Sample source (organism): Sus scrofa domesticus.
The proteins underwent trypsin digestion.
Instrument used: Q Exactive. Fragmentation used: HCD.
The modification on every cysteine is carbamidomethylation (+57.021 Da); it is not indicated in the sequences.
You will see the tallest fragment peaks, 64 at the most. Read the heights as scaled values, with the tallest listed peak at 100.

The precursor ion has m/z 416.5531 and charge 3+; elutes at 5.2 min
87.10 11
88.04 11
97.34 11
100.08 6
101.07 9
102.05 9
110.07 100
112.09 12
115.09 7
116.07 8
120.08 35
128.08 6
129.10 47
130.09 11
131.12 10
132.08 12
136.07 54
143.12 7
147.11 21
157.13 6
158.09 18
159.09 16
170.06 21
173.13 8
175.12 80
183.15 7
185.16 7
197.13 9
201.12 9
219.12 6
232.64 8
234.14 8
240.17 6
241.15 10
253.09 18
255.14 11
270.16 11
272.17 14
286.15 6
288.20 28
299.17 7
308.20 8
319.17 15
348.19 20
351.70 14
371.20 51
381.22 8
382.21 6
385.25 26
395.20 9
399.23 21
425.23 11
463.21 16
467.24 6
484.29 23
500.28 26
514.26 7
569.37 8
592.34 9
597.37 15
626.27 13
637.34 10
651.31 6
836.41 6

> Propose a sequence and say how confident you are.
{"WKPPLYDGGSK": 0.99}

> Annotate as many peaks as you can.
y1	147.11
y2	234.14
y4	348.19
y5	463.21
y6	626.27
y8	836.41
y9++	467.24
b2++	158.09
b4++	255.14
y1-H2O	129.10
y1-NH3	130.09
b3-NH3	395.20
internal-PPL	308.20
immonium D	88.04
immonium Y	136.07
immonium W	159.09

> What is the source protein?
Titin (A0A480SN35), residues 9375 to 9385 (shared; other genes: 18).